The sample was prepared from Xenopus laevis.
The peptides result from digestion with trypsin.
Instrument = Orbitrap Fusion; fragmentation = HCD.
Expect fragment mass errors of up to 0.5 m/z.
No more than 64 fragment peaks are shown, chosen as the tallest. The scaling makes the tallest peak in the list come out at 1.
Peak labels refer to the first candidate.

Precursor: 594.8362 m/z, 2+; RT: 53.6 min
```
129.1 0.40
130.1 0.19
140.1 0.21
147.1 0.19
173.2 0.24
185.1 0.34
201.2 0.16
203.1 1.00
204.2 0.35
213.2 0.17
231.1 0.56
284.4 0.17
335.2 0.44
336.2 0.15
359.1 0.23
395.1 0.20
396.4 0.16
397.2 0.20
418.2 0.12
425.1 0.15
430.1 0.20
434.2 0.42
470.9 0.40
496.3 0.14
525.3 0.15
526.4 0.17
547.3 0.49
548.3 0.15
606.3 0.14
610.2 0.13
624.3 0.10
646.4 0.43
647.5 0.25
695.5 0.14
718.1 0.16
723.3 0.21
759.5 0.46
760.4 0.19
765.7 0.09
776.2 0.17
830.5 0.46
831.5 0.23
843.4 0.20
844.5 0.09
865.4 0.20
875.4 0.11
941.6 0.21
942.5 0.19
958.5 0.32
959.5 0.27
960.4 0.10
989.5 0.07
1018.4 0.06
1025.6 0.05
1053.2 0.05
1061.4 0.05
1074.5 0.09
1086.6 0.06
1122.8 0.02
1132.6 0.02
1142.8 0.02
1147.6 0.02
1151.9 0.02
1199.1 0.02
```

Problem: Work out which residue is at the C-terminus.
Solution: Lysine, written K.

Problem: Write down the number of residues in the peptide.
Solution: 11 residues.

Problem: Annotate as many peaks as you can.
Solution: 129.1 (y1-H2O), 147.1 (y1), 203.1 (a2), 213.2 (b2-H2O), 231.1 (b2), 335.2 (y3), 359.1 (b3), 430.1 (b4), 434.2 (y4), 525.3 (b5-H2O), 547.3 (y5), 548.3 (y5 isotope), 624.3 (b6-H2O), 646.4 (y6), 759.5 (y7), 760.4 (y7 isotope), 830.5 (y8), 831.5 (y8 isotope), 958.5 (y9), 1025.6 (b10-NH3)

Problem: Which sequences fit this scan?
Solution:
  TEQALVIVMGK, confident

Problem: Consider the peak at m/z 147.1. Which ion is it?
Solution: m/z 147.1 corresponds to y1, i.e. the last residue (K), charge 1+.